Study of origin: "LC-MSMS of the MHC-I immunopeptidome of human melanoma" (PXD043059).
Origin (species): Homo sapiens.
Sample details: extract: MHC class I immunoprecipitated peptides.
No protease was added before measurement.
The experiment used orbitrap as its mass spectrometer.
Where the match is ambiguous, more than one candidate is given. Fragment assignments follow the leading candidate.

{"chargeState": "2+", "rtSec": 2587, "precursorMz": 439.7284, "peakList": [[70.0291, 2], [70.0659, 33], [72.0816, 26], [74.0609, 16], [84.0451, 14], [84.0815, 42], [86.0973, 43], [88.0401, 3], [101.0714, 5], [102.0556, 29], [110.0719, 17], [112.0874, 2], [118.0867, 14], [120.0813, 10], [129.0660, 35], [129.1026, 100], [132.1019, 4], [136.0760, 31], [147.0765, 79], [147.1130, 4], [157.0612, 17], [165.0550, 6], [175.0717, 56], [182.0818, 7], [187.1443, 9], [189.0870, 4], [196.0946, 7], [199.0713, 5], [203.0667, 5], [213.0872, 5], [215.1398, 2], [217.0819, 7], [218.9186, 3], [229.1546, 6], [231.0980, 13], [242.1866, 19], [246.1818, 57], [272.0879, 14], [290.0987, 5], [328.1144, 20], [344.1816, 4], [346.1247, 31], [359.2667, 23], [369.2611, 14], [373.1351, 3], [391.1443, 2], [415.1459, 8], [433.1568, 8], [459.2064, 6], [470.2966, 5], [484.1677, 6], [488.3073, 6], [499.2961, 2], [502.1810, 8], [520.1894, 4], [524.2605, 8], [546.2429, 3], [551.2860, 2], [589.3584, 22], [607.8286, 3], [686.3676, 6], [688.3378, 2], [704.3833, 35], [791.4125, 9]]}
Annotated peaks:
mz,ion
118.0867,y1 +V
246.1818,y2 +K
359.2667,y3 +I
488.3073,y4 +E
589.3584,y5 +T
704.3833,y6 +D
791.4125,y7 +S
175.0717,b2 +SS
290.0987,b3 +D
391.1443,b4 +T
520.1894,b5 +E
229.1546,y2-NH3
470.2966,y4-H2O
686.3676,y6-H2O
344.1816,y6-NH3++
157.0612,b2-H2O
272.0879,b3-H2O
373.1351,b4-H2O
502.1810,b5-H2O
147.0765,a2
189.0870,int(DT-CO)
199.0713,int(DT-H2O)
203.0667,int(SD)
213.0872,int(TE-H2O)
217.0819,int(DT)
231.0980,int(TE)
242.1866,int(IK)
328.1144,int(DTE-H2O)
346.1247,int(DTE)
433.1568,int(SDTE)
459.2064,int(DTEI)
72.0816,Imm-V
74.0609,Imm-T
84.0451,Imm-E-H2O
84.0815,Imm-K-NH3
86.0973,Imm-L/I
88.0401,Imm-D
102.0556,Imm-E
Proposed peptide: SSDTEIKV 0.99
Elemental formula: C36H63N9O16
Calculated mass: 877.4393 Da
Bonds covered: 7 of 7
Organism: Homo sapiens
Residues the ladder does not order: none